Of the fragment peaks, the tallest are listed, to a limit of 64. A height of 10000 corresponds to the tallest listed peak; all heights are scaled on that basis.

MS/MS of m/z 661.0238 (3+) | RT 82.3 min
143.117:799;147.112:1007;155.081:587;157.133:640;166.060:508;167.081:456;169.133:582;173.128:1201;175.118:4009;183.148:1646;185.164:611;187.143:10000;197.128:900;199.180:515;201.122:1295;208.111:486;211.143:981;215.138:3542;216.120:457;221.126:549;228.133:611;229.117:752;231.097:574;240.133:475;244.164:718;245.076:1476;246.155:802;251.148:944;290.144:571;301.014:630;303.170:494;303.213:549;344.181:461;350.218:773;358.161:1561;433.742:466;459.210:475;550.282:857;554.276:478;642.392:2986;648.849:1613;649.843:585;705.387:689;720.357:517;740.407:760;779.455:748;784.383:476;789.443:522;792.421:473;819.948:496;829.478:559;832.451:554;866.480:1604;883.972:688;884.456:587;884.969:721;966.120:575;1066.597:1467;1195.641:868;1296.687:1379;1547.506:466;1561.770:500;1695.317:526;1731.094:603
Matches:
  TLEDLITESLSHPELKR, probability 99%
Calculated mass: 1980.0528 Da
Precursor mass error: -1.6 ppm
Matched intensity: 61%
Backbone bonds with an ion: 12 of 16
From protein: Putative Outer membrane protein TolC (NITMOv2_1475, A0A0K2GBF3)
Observed mass: 1980.050 Da
Residues the ladder does not order: T1-L2, S9-L10, P13-L15
Identified fragments:
143.117:799 "unassigned";147.112:1007 "unassigned";155.081:587 "unassigned";157.133:640 "unassigned";166.060:508 "unassigned";167.081:456 "unassigned";169.133:582 "unassigned";173.128:1201 "int SL-CO";175.118:4009 "y1";183.148:1646 "unassigned";185.164:611 "unassigned";187.143:10000 "a2";197.128:900 "b2-H2O";199.180:515 "unassigned";201.122:1295 "int SL";208.111:486 "unassigned";211.143:981 "unassigned";215.138:3542 "b2";216.120:457 "unassigned";221.126:549 "unassigned";228.133:611 "unassigned";229.117:752 "int DL";231.097:574 "int TE";240.133:475 "unassigned";244.164:718 "unassigned";245.076:1476 "int ED";246.155:802 "unassigned";251.148:944 "unassigned";290.144:571 "unassigned";301.014:630 "unassigned";303.170:494 "unassigned";303.213:549 "y2";344.181:461 "b3";350.218:773 "unassigned";358.161:1561 "int LED";433.742:466 "y7 2+";459.210:475 "b4";550.282:857 "unassigned";554.276:478 "b5-H2O";642.392:2986 "y5";648.849:1613 "y11 2+";649.843:585 "unassigned";705.387:689 "y12 2+";720.357:517 "unassigned";740.407:760 "unassigned";779.455:748 "y6";784.383:476 "unassigned";789.443:522 "unassigned";792.421:473 "unassigned";819.948:496 "unassigned";829.478:559 "unassigned";832.451:554 "unassigned";866.480:1604 "y7";883.972:688 "y15 2+";884.456:587 "unassigned";884.969:721 "unassigned";966.120:575 "unassigned";1066.597:1467 "y9";1195.641:868 "y10";1296.687:1379 "y11";1547.506:466 "unassigned";1561.770:500 "unassigned";1695.317:526 "unassigned";1731.094:603 "unassigned"

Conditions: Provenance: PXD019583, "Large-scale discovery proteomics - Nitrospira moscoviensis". organism=Nitrospira moscoviensis. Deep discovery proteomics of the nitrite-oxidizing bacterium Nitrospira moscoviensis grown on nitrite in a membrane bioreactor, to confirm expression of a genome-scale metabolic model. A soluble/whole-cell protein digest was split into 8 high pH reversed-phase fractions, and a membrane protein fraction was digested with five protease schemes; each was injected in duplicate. Recorded for this sample: run type: fraction series; strain: M-1; genome: NZ_CP011801.1; material: cells; medium: NOB mineral salts medium with nitrite; setting: membrane bioreactor, steady state; extract: soluble protein fraction, high pH reversed-phase fractionated; fraction: high pH fraction 6. Enzyme used for proteolysis: trypsin. Measured on Q Exactive.